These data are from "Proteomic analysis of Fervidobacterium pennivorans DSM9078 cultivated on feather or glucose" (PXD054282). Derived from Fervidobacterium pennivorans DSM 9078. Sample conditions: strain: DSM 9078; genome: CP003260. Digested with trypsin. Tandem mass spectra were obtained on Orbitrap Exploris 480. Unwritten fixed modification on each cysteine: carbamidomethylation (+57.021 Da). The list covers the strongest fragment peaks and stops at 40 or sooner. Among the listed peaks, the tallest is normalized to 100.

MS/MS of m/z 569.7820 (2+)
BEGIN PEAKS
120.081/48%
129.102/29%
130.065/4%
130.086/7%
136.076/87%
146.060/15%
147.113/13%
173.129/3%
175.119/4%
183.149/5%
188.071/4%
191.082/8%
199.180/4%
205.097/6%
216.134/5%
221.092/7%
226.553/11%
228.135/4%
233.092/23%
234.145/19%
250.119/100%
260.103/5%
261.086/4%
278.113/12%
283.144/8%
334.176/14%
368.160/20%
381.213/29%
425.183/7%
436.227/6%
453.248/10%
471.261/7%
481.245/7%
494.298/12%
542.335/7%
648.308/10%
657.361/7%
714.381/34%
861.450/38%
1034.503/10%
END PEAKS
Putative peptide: NYFGYLFSK 99%
Theoretical neutral mass: 1137.5495 Da | Error: -0.0 ppm | Bond coverage: 7 of 8 | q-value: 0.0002 | Protein match: Magnesium transporter MgtE intracellular domain-containing protein (Ferpe_0030, H9U9J9) | Protein positions: 49-57 | Species: Fervidobacterium pennivorans | Precursor neutral mass: 1137.549 Da | Order not shown by the fragments: N1-Y2
Ions assigned:
120.081 → imm F
129.102 → y1-H2O
130.086 → y1-NH3
136.076 → imm Y
147.113 → y1
205.097 → FG internal
216.134 → y2-H2O
221.092 → GY internal
234.145 → y2
250.119 → a2
260.103 → b2-H2O
261.086 → b2-NH3
278.113 → b2
334.176 → GYL internal
368.160 → YFG internal
381.213 → y3
425.183 → b3
481.245 → FGYL internal
494.298 → y4
657.361 → y5
714.381 → y6
861.450 → y7